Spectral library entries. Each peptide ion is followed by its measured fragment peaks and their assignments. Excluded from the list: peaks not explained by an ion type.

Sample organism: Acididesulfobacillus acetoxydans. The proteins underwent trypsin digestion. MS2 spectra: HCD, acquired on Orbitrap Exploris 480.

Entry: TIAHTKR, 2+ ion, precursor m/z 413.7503
110.072 14 (immonium H)
112.088 4 (immonium R-NH3)
129.115 4 (immonium R)
175.120 22 (y1)
187.145 90 (a2)
209.104 5 (int. AH)
215.141 22 (b2)
271.164 25 (y4++)
286.179 5 (b3)
297.678 8 (y5-H2O++)
306.685 35 (y5++)
363.227 11 (y6++)
404.265 11 (y3)
541.322 28 (y4)
595.337 4 (y5-NH3)
612.362 100 (y5)
Chance of being right: 95%

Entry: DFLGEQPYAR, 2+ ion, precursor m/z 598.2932
101.071 3 (immonium Q)
102.055 3 (immonium E)
120.081 10 (immonium F)
136.076 11 (immonium Y)
143.119 1 (int. LG-CO)
171.114 4 (int. LG)
175.120 13 (y1)
187.072 2 (int. GE)
226.121 1 (int. QP)
235.109 72 (a2)
240.100 1 (int. EQ-H2O)
245.093 2 (b2-H2O)
246.157 2 (y2)
258.109 2 (int. EQ)
263.104 48 (b2)
300.154 4 (int. LGE)
315.130 3 (int. GEQ)
376.191 4 (b3)
409.220 1 (y3)
428.217 2 (int. LGEQ)
433.210 3 (b4)
467.247 2 (y8++)
489.252 5 (y4-NH3)
506.275 42 (y4)
617.307 7 (y5-NH3)
634.333 23 (y5)
763.377 13 (y6)
803.370 4 (y7-NH3)
820.399 100 (y7)
916.462 1 (y8-NH3)
933.484 31 (y8)
Chance of being right: 99%

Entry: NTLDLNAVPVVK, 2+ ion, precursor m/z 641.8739
129.103 17 (y1-H2O)
130.087 6 (y1-NH3)
147.114 13 (y1)
169.134 3 (int. VP-CO)
187.145 5 (int. TL-CO)
188.104 28 (a2)
197.129 8 (int. VP)
198.088 13 (b2-H2O)
201.124 10 (int. LD-CO)
215.140 4 (int. TL)
216.099 38 (b2)
229.120 5 (int. LD)
246.182 12 (y2)
285.158 6 (int. NAV)
296.197 9 (int. VPV)
299.172 2 (int. LNA)
311.173 13 (b3-H2O)
312.157 3 (b3-NH3)
329.184 6 (b3)
330.170 5 (int. TLD)
342.204 10 (int. LDL)
343.161 3 (int. DLN)
414.199 11 (int. DLNA)
426.199 5 (b4-H2O)
427.186 7 (b4-NH3)
442.305 100 (y4)
444.213 12 (b4)
539.279 3 (b5-H2O)
541.376 12 (y5)
612.412 15 (y6)
671.346 2 (b6)
726.457 27 (y7)
824.414 2 (b8-NH3)
825.423 2 (b8-NH3 iso1)
839.542 20 (y8)
954.568 42 (y9)
1067.649 22 (y10)
Chance of being right: 99%